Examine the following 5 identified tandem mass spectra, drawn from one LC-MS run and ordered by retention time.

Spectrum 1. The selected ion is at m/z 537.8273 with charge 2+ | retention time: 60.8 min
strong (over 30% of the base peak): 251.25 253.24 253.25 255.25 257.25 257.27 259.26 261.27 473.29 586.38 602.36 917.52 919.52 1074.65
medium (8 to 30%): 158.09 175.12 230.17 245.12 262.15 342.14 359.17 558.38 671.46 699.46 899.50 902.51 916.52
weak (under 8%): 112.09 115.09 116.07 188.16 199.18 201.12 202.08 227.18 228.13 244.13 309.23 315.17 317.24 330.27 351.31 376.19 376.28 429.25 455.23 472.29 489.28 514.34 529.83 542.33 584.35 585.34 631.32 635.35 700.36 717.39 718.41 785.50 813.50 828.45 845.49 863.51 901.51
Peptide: K[+229.1629]DILNSR
Reliability: very likely, 85%
Other candidates: [+229.1629]-KDILNSR - long shot, 10%
The fragments leave the site open.
Chemical formula: C43[13C]4H84N13[15N]O14; Backbone bonds with an ion: 6 of 6; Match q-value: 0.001; Order not fixed by the main ion series: none
Ion assignments for the first candidate: 175.12 y1, 262.15 y2, 376.19 y3, 489.28 y4, 602.36 y5, 717.39 y6, 473.29 b2, 586.38 b3, 699.46 b4, 813.50 b5, 158.09 y1-NH3, 245.12 y2-NH3, 359.17 y3-NH3, 584.35 y5-H2O, 585.34 y5-NH3, 700.36 y6-NH3, 330.27 a1, 558.38 a3, 671.46 a4, 785.50 a5, 1074.65 precursor, 315.17 LNS internal, 112.09 imm(R-NH3), 230.17 intact tag

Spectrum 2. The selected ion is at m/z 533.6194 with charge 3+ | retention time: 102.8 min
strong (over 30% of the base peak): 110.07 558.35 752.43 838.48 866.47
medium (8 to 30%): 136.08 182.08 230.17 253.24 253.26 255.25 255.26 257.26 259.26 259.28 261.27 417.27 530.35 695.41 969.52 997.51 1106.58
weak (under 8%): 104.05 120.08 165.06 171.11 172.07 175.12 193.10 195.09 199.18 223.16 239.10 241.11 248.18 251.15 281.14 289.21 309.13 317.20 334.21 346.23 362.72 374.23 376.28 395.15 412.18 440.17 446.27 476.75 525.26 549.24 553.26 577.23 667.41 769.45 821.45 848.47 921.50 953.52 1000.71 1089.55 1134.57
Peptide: [+229.1629]-SGAIHGNMHILGY
Reliability: near certain, 99%
Chemical formula: C68[13C]4H112N19[15N]O19S; Backbone bonds with an ion: 10 of 12; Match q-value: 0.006; Protein match: Vitellogenin (MGAL_10B083961, A0A8B6F3S5); Organism: Mytilus galloprovincialis; Order not fixed by the main ion series: A3-I4
Ion assignments: 182.08 y1, 239.10 y2, 317.20 b1, 374.23 b2, 558.35 b4, 695.41 b5, 752.43 b6, 866.47 b7, 997.51 b8, 1134.57 b9, 848.47 b7-H2O, 289.21 a1, 346.23 a2, 417.27 a3, 530.35 a4, 667.41 a5, 838.48 a7, 969.52 a8, 1106.58 a9, 171.11 LG internal, 172.07 GN internal, 195.09 HG internal, 223.16 IH-CO internal, 251.15 IH internal, 309.13 HGN internal, 440.17 HGNM internal, 104.05 imm(M), 110.07 imm(H), 136.08 imm(Y), 230.17 intact tag

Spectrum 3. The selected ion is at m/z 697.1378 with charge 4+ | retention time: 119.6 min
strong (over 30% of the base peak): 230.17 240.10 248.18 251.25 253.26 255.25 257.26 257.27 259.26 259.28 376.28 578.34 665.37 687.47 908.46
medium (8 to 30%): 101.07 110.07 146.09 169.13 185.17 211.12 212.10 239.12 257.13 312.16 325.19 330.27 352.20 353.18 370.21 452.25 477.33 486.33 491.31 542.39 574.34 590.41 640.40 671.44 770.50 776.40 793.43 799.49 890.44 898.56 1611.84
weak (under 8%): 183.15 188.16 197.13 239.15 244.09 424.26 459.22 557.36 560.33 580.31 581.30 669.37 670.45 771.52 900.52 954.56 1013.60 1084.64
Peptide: QQIVEAIK[+229.1629]QATQNPVDQSSDK[+229.1629]
Reliability: very likely, 90%
Chemical formula: C113[13C]8H203N31[15N]2O41; Backbone bonds with an ion: 8 of 20; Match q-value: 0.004; Protein match: Vitellogenin (MGAL_10B083961, A0A8B6F3S5); Organism: Mytilus galloprovincialis; Order not fixed by the main ion series: V4-V15
Ion assignments: 376.28 y1, 491.31 y2, 578.34 y3, 665.37 y4, 793.43 y5, 908.46 y6, 257.13 b2, 370.21 b3, 560.33 y3-H2O, 776.40 y5-NH3, 890.44 y6-H2O, 239.12 b2-H2O, 240.10 b2-NH3, 352.20 b3-H2O, 353.18 b3-NH3, 452.25 b4-NH3, 580.31 b5-H2O, 581.30 b5-NH3, 101.07 a1, 312.16 PVD internal, 542.39 AIK[+229.1629] internal, 557.36 K[+229.1629]QA internal, 670.45 AIK[+229.1629]Q internal, 671.44 EAIK[+229.1629] internal, 230.17 intact tag

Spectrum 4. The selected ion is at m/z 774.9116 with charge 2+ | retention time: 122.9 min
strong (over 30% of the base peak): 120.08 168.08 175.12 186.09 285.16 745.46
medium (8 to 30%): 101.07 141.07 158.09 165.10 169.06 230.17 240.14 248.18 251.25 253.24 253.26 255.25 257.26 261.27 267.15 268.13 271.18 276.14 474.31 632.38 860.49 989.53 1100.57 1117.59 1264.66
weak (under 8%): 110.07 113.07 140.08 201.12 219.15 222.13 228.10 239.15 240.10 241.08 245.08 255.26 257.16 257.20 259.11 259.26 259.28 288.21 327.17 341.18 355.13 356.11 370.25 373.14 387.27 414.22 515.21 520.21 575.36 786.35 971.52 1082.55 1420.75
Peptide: QGVFQEDLGTSVLR
Reliability: near certain, 99%
Chemical formula: C67H109N19O23; Backbone bonds with an ion: 13 of 13; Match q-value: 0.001; Protein match: Hemicentin (MGAL_10B080493, A0A8B6D6P0); Organism: Mytilus galloprovincialis; Order not fixed by the main ion series: none
Ion assignments: 175.12 y1, 288.21 y2, 387.27 y3, 474.31 y4, 575.36 y5, 632.38 y6, 745.46 y7, 860.49 y8, 989.53 y9, 1117.59 y10, 1264.66 y11, 1420.75 y13, 186.09 b2, 285.16 b3, 271.18 y2-NH3, 370.25 y3-NH3, 971.52 y9-H2O, 1100.57 y10-NH3, 168.08 b2-H2O, 169.06 b2-NH3, 267.15 b3-H2O, 268.13 b3-NH3, 414.22 b4-H2O, 786.35 b7-H2O, 101.07 a1, 158.09 a2, 257.16 a3, 245.08 ED internal, 276.14 FQ internal, 355.13 QED-H2O internal, 373.14 QED internal, 520.21 FQED internal, 120.08 imm(F)

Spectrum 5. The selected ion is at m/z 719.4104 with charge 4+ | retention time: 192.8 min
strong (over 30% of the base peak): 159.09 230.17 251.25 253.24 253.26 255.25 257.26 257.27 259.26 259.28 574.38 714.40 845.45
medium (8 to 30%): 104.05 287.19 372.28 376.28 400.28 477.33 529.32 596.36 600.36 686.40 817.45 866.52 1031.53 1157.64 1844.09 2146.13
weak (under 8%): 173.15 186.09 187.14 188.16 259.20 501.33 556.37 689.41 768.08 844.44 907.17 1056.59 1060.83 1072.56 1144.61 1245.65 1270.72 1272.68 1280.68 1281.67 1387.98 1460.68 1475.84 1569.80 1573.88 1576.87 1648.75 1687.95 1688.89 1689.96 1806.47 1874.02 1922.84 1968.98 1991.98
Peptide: [+229.1629]-GIEANMWLTTLSFIK[+229.1629]DPTK[+229.1629] with a sodium ion in place of a proton (+21.982 Da) (unlocalised)
Reliability: very likely, 90%
Protein match: Vitellogenin domain-containing protein (MGAL_10B076141, A0A8B6HLJ4); Organism: Mytilus galloprovincialis
Ion assignments: 376.28 y1, 477.33 y2, 574.38 y3, 1844.09 y12, 287.19 b1, 400.28 b2, 529.32 b3, 600.36 b4, 714.40 b5, 845.45 b6, 1031.53 b7, 1144.61 b8, 1245.65 b9, 556.37 y3-H2O, 259.20 a1, 372.28 a2, 501.33 a3, 686.40 a5, 817.45 a6, 104.05 imm(M), 159.09 imm(W), 230.17 intact tag

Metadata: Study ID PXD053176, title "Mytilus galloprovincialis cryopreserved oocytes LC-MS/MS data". organism=Mytilus galloprovincialis. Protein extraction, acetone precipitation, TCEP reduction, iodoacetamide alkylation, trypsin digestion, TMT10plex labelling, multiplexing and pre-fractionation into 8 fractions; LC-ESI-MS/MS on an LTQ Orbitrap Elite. Experimental condition: material: oocytes; multiplexed conditions: seawater control, DMSO 1.5 M, ethylene glycol 1.5 M, each cryoprotectant with flash freezing or monitored slow freezing; fraction: 8. The protease used was trypsin. Spectra from LTQ Orbitrap Elite.